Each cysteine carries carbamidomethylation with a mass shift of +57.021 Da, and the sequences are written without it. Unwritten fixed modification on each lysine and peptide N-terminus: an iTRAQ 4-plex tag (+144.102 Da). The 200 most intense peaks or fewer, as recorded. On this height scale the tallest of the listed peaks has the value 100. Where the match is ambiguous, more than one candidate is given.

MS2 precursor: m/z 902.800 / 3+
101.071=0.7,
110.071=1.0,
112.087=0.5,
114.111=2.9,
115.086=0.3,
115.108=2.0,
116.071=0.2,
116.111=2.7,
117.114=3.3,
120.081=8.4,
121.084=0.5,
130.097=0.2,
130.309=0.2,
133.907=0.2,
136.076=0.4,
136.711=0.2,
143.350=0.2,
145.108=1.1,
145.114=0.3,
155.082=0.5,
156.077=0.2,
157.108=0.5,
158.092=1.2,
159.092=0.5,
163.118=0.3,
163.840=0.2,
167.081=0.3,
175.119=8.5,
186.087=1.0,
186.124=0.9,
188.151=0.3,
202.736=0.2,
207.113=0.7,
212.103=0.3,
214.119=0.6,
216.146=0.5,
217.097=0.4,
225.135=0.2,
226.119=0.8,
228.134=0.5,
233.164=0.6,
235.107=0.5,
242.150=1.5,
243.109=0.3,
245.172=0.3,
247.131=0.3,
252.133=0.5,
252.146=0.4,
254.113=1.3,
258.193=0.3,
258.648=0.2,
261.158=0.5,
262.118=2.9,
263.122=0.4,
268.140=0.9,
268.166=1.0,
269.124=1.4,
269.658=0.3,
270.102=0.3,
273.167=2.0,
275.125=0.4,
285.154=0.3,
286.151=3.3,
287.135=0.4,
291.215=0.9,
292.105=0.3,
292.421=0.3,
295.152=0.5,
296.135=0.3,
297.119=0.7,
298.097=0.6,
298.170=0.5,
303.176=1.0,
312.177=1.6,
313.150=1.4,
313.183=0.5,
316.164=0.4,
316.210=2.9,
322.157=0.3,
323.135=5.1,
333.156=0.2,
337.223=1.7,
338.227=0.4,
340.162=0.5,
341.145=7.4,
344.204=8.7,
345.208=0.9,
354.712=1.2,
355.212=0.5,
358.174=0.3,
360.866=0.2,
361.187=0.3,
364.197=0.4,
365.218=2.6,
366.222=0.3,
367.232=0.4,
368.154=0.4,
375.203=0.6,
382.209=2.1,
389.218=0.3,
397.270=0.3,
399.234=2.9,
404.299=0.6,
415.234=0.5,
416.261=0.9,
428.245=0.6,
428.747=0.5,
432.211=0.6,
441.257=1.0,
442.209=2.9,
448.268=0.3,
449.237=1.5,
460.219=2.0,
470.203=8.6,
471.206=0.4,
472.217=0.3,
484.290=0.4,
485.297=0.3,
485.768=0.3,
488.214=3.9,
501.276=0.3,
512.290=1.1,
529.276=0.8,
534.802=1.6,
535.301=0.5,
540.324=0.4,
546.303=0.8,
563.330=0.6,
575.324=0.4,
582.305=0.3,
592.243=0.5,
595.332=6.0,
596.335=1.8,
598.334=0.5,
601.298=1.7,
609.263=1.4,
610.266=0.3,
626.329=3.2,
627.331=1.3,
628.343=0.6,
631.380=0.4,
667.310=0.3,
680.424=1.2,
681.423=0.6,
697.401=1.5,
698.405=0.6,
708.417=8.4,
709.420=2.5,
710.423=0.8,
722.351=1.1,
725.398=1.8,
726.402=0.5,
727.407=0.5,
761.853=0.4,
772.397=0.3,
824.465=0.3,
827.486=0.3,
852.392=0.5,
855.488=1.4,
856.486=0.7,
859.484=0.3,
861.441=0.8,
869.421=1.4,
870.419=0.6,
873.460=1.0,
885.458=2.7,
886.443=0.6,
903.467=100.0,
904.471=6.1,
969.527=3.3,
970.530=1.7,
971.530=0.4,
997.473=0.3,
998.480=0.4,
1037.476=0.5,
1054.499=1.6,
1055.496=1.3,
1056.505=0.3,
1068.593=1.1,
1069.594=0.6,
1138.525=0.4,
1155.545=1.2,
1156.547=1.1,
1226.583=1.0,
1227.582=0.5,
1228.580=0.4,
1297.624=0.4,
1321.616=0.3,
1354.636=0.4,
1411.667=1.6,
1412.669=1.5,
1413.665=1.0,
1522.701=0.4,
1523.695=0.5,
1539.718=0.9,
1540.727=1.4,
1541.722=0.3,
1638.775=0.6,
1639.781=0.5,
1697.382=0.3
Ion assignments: b(3) = 344.204, y(1) = 175.119, b(7) = 708.417, imm(F) = 120.081, b(6) = 595.332, b(9) = 969.527, reporter = 117.114, internal PPGLFN = 626.329, reporter = 114.111, internal FN = 262.118, a(3) = 316.210, reporter = 116.111, internal PPGL = 365.218, b(7) M+1 = 709.420, reporter = 115.108, b(2) = 273.167, b(6) M+1 = 596.335, b(9) M+1 = 970.530, y(2) = 312.177, y(8) = 1054.499, y(13) = 1411.667, y(3) = 449.237, y(13) M+1 = 1412.669, internal TGQ-H2O = 269.124, y(6) = 869.421, b(8) = 855.488, y(14) M+1 = 1540.727, y(4) = 609.263, internal PPGLFN M+1 = 627.331, y(8) M+1 = 1055.496, y(9) = 1155.545, a(7) = 680.424, y(1)-NH3 = 158.092, internal PPGLF = 512.290, tag ion = 145.108, y(9) M+1 = 1156.547, y(5) = 722.351, b(10) = 1068.593, imm(H) = 110.071, b(4) = 441.257, y(10) = 1226.583, internal PGL = 268.166, y(13) M+2 = 1413.665, internal QG = 186.087, internal NV-CO = 186.124, b(3) M+1 = 345.208, y(14) = 1539.718, internal PGLFN = 529.276, internal GAP = 226.119, b(7) M+2 = 710.423, b(8) M+1 = 856.486, imm(Q) = 101.071, y(3)-NH3 = 432.211, a(7) M+1 = 681.423, y(6) M+1 = 870.419, internal LFN = 375.203, internal PGLFNV = 628.343, internal CH = 298.097, internal LF-CO = 233.164, b(10) M+1 = 1069.594, y(15) = 1638.775, internal NV = 214.119, internal VQ = 228.134, y(4)-NH3 = 592.243, y(1)-H2O = 157.108, internal PPG = 252.133, internal PGLF = 415.234, imm(F) M+1 = 121.084, internal LF = 261.158, internal PG = 155.082, y(15) M+1 = 1639.781, y(10) M+1 = 1227.582, b(1) = 216.146, y(2) M+1 = 313.183, y(6)-NH3 = 852.392, y(14)-NH3 M+1 = 1523.695, y(2)-NH3 = 295.152, y(8)-NH3 = 1037.476, imm(R-NH3) = 112.087, y(10) M+2 = 1228.580, internal FN M+1 = 263.122, y(14)-NH3 = 1522.701, internal HH = 275.125, y(14)-NH3²⁺ = 761.853, b(9) M+2 = 971.530, internal TGQ = 287.135, y(9)-NH3 = 1138.525, y(12) = 1354.636, y(11) = 1297.624, internal FNV = 361.187, internal ATGQ = 358.174, a(1) = 188.151, internal QGG = 243.109, internal PPGL M+1 = 366.222, y(14) M+2 = 1541.722, a(2) = 245.172, a(8) = 827.486, internal QFL = 389.218, y(8) M+2 = 1056.505, internal VQG = 285.154, y(4) M+1 = 610.266, y(7) = 997.473, internal HH-CO = 247.131, internal CH-CO = 270.102, internal GQF = 333.156
Proposed peptides: {"AGAPPGLFNVVQGGAATGQFLCHHR": "high"}
Modifications: only the fixed ones; Monoisotopic mass: 2705.3731 Da; Bonds covered: 23 of 24; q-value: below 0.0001; Source protein: 4-trimethylaminobutyraldehyde dehydrogenase (Aldh9a1, Q9JLJ2); Residues: 199-223; Organism: Mus musculus; Precursor neutral mass: 2705.378 Da; Stretches of unproven order: P5-G6

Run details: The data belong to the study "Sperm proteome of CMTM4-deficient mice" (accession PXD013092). Organism(s): Mus musculus. The sample: material: sperm; itraq mix: Cmtm4 knockout and wild type. Proteins were subjected to digestion with trypsin. Instrument for these spectra: Q Exactive.